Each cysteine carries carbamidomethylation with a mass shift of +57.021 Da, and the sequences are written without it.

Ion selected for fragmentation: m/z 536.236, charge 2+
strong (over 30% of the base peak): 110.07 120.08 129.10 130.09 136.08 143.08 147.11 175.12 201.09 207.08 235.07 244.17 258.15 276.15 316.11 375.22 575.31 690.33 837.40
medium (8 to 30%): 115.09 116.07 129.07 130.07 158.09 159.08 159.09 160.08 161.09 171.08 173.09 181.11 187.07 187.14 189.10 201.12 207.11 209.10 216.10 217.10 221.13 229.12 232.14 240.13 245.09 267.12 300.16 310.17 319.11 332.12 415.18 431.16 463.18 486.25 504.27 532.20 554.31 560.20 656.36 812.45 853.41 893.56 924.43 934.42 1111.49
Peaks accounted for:
y1 147.11
y2 276.15
y3 375.22
y4 504.27
y5 575.31
y6 690.33
y7 837.40
y8 924.43
b2 235.07
y1-H2O 129.10
y1-NH3 130.09
y2-H2O 258.15
y4-H2O 486.25
b2-CH4SO 171.08
a2 207.08
DAE internal 316.11
DAEV internal 415.18
FDAE internal 463.18
imm(F) 120.08
Possible identities:
* M[Oxidation]SFDAEVEK	near certain
Modified residues: oxidation on M1; Formula: C45H70N10O18S; Backbone bonds with an ion: 8 of 8; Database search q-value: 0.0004; Precursor neutral mass: 1070.457 Da; Residues the ladder does not order: none

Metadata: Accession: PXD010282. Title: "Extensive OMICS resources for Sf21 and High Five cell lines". The study covers Spodoptera frugiperda and Trichoplusia ni. The sample: strain: Sf21; material: cells; extract: tryptic peptides, high pH reversed-phase prefractionated; method: MaxQuant Andromeda peak list, HCD FTMS. Protease used: trypsin. The software merged each recognised isotope cluster into one peak at charge 1.